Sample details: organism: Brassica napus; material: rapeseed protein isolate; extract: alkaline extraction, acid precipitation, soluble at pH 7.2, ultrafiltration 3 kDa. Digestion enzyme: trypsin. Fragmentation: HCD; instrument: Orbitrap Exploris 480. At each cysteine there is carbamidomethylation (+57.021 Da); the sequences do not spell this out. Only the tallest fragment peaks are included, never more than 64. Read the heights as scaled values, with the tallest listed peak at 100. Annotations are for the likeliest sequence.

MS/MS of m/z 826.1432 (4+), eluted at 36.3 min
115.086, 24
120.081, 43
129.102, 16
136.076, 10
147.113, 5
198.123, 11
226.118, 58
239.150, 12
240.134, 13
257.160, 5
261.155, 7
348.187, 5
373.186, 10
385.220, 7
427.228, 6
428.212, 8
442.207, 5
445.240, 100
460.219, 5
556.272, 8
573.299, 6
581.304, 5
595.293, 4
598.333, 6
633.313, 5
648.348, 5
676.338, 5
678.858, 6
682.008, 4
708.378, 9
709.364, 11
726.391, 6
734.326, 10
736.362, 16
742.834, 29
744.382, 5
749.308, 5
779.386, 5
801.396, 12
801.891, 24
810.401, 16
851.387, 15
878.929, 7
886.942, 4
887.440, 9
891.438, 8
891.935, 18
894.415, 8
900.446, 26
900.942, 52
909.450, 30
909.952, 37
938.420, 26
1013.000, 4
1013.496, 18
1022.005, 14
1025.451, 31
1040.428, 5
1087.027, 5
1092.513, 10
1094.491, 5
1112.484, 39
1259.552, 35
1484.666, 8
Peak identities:
* 147.113 = y(1) +K
* 261.155 = y(2) +N
* 348.187 = y(3) +S
* 445.240 = y(4) +P
* 573.299 = y(5) +Q
* 736.362 = y(6) +Y
* 851.387 = y(7) +D
* 938.420 = y(8) +S
* 1025.451 = y(9) +S
* 1112.484 = y(10) +S
* 1259.552 = y(11) +F
* 1484.666 = y(13) +PQ
* 742.834 = y(13)++
* 257.160 = b(2) +QK
* 385.220 = b(3) +Q
* 598.333 = b(6) +GGV
* 726.391 = b(7) +Q
* 810.401 = b(15)++
* 909.450 = b(17)++ +PT
* 1022.005 = b(19)++ +PQ
* 129.102 = y(1)-H2O
* 427.228 = y(4)-H2O
* 428.212 = y(4)-NH3
* 556.272 = y(5)-NH3
* 734.326 = y(13)-NH3++
* 239.150 = b(2)-H2O
* 240.134 = b(2)-NH3
* 120.081 = b(2)-H2O++
* 581.304 = b(6)-NH3
* 708.378 = b(7)-H2O
* 709.364 = b(7)-NH3
* 678.858 = b(13)-NH3++
* 801.396 = b(15)-H2O++
* 801.891 = b(15)-NH3++
* 900.446 = b(17)-H2O++
* 900.942 = b(17)-NH3++
* 1013.000 = b(19)-H2O++
* 1013.496 = b(19)-NH3++
* 1087.027 = b(20)-NH3++
* 198.123 = internal QP-CO
* 226.118 = internal QP
* 373.186 = internal PQF
* 460.219 = internal PQFS
* 648.348 = internal PGKEHV
* 136.076 = immonium Y
* 909.952 = b(17)++ M+1
Sequence: QKQGGVQPGKEHVMDPTPQFSSSDYQPSNK
Probability correct: 0.99
Mods: none | Calculated mass: 3300.5470 Da | Backbone bonds with an ion: 17 of 29 | Precursor neutral mass: 3300.544 Da | Stretches of unproven order: Q1-K2, G4-V6, P8-D15, P16-T17, P18-Q19